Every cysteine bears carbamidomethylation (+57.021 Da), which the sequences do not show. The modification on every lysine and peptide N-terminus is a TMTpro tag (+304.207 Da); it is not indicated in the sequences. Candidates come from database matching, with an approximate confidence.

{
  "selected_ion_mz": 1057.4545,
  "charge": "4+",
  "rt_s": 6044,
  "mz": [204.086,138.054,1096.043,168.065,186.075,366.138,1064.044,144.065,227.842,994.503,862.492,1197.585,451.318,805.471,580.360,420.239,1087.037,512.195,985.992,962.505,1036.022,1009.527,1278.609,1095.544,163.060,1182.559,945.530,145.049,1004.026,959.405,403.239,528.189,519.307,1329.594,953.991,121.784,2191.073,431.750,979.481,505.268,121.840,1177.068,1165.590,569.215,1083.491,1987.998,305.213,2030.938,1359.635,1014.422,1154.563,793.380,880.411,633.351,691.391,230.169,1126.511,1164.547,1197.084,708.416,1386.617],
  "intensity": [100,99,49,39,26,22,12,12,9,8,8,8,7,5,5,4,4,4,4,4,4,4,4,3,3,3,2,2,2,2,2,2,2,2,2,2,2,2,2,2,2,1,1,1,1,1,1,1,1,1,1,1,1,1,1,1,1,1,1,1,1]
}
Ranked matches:
1. DVNCSVM(ox)GPQEK carrying about 2239 Da of N-glycan of unsettled composition, probability 0.90
Observed mass: 4225.789 Da
Peaks accounted for:
y1	451.318
y2	580.360
y3	708.416
y4	805.471
y4^2	403.239
y5	862.492
y5^2	431.750
y6	1009.527
y6^2	505.268
b1	420.239
b2	519.307
b3	633.351
b4	793.380
b5	880.411
b6	979.481
b7	1126.511
y3-NH3	691.391
y6-CH4SO	945.530
ox HexNAc fragment	138.054
ox HexNAc fragment	144.065
ox HexNAc-2H2O	168.065
ox HexNAc-H2O	186.075
ox HexNAc	204.086
ox HexHexNAc	366.138
ox HexHexNAcFuc	512.195
ox Hex2HexNAc	528.189
Y0^2	994.503
Y1^2	1096.043
Y2^2	1197.585
Y3^2	1278.609
Y4^2	1359.635
Y0	1987.998
Y1	2191.073
tag ion	305.213

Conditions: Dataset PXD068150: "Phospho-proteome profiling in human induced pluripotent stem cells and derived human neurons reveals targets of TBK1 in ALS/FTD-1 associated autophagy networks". organism=Homo sapiens. Conditions of this sample: method: TMTpro 18-plex, Orbitrap HCD MS2. The protease used was trypsin. Fragmentation method: HCD.